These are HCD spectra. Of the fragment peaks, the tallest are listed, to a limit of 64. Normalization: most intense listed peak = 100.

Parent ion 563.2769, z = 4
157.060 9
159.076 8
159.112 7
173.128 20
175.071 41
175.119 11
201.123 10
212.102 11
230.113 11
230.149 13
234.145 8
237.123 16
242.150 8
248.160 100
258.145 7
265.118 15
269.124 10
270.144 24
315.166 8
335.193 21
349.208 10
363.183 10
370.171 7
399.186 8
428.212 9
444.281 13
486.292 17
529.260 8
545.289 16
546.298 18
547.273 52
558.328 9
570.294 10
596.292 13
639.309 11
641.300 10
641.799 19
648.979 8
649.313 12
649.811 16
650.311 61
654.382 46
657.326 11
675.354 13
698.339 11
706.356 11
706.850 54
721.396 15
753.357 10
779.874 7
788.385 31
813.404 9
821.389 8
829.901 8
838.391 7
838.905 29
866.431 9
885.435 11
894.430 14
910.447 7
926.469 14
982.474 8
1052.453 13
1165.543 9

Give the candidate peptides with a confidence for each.
SSLGTQTYIC[Carbamidomethyl]NVNHKPSN[Deamidated]TK
Chance of being right: 0.99

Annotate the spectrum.
y2 = 248.160; y11^2 = 650.311; y12^2 = 706.850; y5 = 547.273; b2 = 175.071; y13^2 = 788.385; y14^2 = 838.905; b3-18 = 270.144; int. SL-28 = 173.128; y11-17^2 = 641.799; int. TY-28 = 237.123; int. TY = 265.118; y8 = 926.469; y15-17^2 = 894.430; y2-18 = 230.149; y12-17^2 = 698.339; b7-18 = 657.326; int. TQ-18 = 212.102; int. TQ = 230.113; y3 = 363.183; y10^2 = 570.294; y11-18^2 = 641.300; int. SL = 201.123; b5-18 = 428.212; b2-18 = 157.060; y5-18 = 529.260; y14-18^2 = 829.901; int. GT = 159.076; y13-17^2 = 779.874; b8 = 838.391; int. SLG = 258.145